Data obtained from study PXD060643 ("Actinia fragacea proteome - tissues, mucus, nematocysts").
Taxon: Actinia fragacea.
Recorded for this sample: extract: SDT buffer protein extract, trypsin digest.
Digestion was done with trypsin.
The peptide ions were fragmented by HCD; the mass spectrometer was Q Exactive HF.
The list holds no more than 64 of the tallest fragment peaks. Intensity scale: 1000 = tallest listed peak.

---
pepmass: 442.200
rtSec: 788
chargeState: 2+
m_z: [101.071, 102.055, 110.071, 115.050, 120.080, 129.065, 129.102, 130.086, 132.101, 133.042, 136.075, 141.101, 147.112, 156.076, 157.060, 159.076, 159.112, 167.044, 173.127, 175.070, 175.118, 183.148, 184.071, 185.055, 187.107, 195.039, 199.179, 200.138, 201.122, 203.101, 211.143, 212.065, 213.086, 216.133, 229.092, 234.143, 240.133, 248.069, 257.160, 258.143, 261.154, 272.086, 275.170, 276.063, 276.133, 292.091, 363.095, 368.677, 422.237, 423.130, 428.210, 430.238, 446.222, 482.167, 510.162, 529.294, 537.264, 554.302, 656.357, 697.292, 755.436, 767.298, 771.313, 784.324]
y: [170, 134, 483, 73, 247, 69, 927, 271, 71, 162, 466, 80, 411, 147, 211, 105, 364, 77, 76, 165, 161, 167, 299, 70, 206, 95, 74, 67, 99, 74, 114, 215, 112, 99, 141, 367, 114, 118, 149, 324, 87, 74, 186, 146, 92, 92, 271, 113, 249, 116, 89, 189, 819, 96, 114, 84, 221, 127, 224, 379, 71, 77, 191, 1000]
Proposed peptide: VSC(cam)DFQK (confidence 99%)
PTMs: carbamidomethylation on C3
Chemical formula: C37H58N10O13S
Share of listed intensity explained: 45%
Backbone bonds with an ion: 6 of 6
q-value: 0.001
From protein: Proteasome subunit beta (LOC116295665, A0A6P8HVM2)
Precursor neutral mass: 882.385 Da
Specificity: one end was not made by the enzyme
Order not fixed by the main ion series: none
Annotated peaks:
ion	m/z
immonium Q	101.071
immonium F	120.080
y1-H2O	129.102
y1-NH3	130.086
immonium C(cam)	133.042
y1	147.112
a2	159.112
b2	187.107
y2-H2O	257.160
y2-NH3	258.143
y2	275.170
SC(cam)D internal	363.095
y3	422.237
C(cam)DF internal	423.130
SC(cam)DF internal	510.162
y4	537.264
y5	697.292
y6-NH3	767.298
y6	784.324